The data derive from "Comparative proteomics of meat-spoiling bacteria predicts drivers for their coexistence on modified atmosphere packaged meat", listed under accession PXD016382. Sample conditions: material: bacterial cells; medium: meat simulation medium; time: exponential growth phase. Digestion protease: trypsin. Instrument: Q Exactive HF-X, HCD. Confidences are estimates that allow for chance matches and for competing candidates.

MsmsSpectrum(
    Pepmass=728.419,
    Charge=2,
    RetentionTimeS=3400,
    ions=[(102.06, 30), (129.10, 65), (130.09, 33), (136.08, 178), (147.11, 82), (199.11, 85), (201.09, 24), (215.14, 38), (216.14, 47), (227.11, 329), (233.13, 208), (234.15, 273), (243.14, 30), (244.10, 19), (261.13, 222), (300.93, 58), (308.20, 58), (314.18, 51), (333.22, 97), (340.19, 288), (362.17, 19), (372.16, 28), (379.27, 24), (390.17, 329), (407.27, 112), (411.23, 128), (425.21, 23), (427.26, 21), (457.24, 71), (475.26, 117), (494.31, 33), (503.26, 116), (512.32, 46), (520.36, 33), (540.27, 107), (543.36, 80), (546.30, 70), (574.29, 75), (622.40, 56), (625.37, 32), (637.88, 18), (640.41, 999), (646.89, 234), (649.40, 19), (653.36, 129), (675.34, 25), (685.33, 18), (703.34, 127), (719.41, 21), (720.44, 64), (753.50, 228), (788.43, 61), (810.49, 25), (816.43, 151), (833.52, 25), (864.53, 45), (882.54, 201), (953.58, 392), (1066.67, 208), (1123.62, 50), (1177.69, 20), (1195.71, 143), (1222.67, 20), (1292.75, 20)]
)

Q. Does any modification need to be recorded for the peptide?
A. None to report.

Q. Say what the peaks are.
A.
m/z 147.11: y1
m/z 234.15: y2
m/z 333.22: y3
m/z 543.36: y5
m/z 640.41: y6
m/z 753.50: y7
m/z 882.54: y8
m/z 953.58: y9
m/z 1066.67: y10
m/z 1195.71: y11
m/z 646.89: y12 2+
m/z 261.13: b2
m/z 390.17: b3
m/z 503.26: b4
m/z 574.29: b5
m/z 703.34: b6
m/z 816.43: b7
m/z 1123.62: b10
m/z 129.10: y1-H2O
m/z 130.09: y1-NH3
m/z 216.14: y2-H2O
m/z 622.40: y6-H2O
m/z 864.53: y8-H2O
m/z 1177.69: y11-H2O
m/z 637.88: y12-H2O 2+
m/z 372.16: b3-H2O
m/z 685.33: b6-H2O
m/z 233.13: a2
m/z 362.17: a3
m/z 475.26: a4
m/z 546.30: a5
m/z 675.34: a6
m/z 788.43: a7
m/z 719.41: precursor-H2O 2+
m/z 199.11: internal PE-CO
m/z 201.09: internal AE
m/z 215.14: internal EL-CO
m/z 227.11: internal PE
m/z 243.14: internal EL
m/z 308.20: internal LPP
m/z 314.18: internal ELA
m/z 340.19: internal PEL
m/z 407.27: internal PPLV
m/z 411.23: internal PELA
m/z 427.26: internal LAEL
m/z 540.27: internal PELAE
m/z 653.36: internal PELAEL
m/z 102.06: E immonium
m/z 136.08: Y immonium

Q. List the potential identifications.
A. YPELAELPPLVSK
P(correct): 99%

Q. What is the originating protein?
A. Lipid II isoglutaminyl synthase (glutamine-hydrolyzing) subunit GatD (gatD, A0A2X0RZ09, Brochothrix thermosphacta), residues 216 to 228.

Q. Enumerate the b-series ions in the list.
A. b2, b3, b4, b5, b6, b7 and b10.

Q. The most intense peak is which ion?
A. For m/z 640.41, the assignment is y6: the last 6 residues (PPLVSK), charge 1+.